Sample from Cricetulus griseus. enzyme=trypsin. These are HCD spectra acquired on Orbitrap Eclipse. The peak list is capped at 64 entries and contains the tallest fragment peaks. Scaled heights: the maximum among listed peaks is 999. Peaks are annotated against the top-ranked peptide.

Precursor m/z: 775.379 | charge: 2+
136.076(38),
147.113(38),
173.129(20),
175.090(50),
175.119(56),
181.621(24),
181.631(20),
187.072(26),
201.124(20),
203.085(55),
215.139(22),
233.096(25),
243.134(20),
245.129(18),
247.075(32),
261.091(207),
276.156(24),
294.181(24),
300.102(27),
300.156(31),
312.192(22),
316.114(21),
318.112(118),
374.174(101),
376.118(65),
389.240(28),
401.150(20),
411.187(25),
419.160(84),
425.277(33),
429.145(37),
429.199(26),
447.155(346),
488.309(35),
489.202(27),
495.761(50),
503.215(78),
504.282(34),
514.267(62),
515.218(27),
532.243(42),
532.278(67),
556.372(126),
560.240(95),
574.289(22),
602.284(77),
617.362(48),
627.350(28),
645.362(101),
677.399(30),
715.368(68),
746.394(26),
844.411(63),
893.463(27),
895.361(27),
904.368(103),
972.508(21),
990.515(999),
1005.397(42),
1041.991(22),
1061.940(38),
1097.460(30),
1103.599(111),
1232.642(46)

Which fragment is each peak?
147.11 is y1 | 187.07 is b2 | 215.14 is int EI-CO | 233.10 is int ME-CO | 243.13 is int EI | 245.13 is int PF | 247.08 is int DM | 261.09 is int ME | 276.16 is y2 | 300.10 is b3-H2O | 318.11 is b3 | 374.17 is int MEI | 376.12 is int DME | 389.24 is y3 | 419.16 is a4 | 429.15 is b4-H2O | 447.16 is b4 | 488.31 is y4 | 489.20 is int DMEI | 495.76 is y8^2 | 503.22 is int PFEE | 532.24 is a5 | 560.24 is b5 | 602.28 is int PFEEV | 715.37 is int PFEEVL | 746.39 is y6 | 893.46 is y7 | 972.51 is y8-H2O | 990.52 is y8 | 1103.60 is y9 | 1232.64 is y10

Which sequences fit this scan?
ADMEIPFEEVLEK
Probability: 99%

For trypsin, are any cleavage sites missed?
No.

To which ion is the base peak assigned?
Ion y8 is the peak at m/z 990.515: the last 8 residues (PFEEVLEK), charge 1+.

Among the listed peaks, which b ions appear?
b2, b3, b4 and b5.

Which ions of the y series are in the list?
y1, y2, y3, y4, y6, y7, y8, y9 and y10.